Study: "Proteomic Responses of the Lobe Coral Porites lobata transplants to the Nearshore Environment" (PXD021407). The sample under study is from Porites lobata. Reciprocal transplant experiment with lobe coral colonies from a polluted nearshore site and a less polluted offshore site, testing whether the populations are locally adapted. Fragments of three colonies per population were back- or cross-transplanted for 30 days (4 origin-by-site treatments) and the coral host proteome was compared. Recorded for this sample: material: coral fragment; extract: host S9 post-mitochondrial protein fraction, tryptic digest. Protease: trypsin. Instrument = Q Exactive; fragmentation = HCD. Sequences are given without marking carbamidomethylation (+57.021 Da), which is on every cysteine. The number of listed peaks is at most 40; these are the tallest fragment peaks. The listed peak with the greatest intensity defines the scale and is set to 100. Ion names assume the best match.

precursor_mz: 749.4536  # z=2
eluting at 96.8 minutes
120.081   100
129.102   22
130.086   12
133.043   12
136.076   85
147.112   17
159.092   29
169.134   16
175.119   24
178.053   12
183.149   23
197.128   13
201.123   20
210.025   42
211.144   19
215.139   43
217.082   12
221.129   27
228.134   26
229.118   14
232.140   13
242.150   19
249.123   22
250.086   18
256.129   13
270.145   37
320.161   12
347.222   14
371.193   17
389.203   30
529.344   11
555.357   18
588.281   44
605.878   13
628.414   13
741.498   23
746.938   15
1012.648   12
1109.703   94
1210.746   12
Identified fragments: 175.119 = y(1) +R; 232.140 = y(2) +G; 529.344 = y(5) +LLA; 628.414 = y(6) +V; 741.498 = y(7) +L; 1012.648 = y(10) +GTI; 1109.703 = y(11) +P; 555.357 = y(11)^2+; 1210.746 = y(12) +T; 605.878 = y(12)^2+; 389.203 = b(4); 270.145 = b(3)-H2O; 371.193 = b(4)-H2O; 242.150 = int(LAG); 256.129 = int(TPG)
Rank 1: SSITPGTILVLLAGR
Confidence in the match: high, 99%
Precursor mass error: +0.0 ppm; Matched intensity: 34%; Cleavages seen: 8 of 14; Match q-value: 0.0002; Protein match: Large ribosomal subunit protein eL6 (PLOB_00047455, A0ABN8PW50); Location: 95-109; Species: Porites lobata; Precursor neutral mass: 1496.893 Da; Stretches of unproven order: S1-I3, G6-I8, L11-A13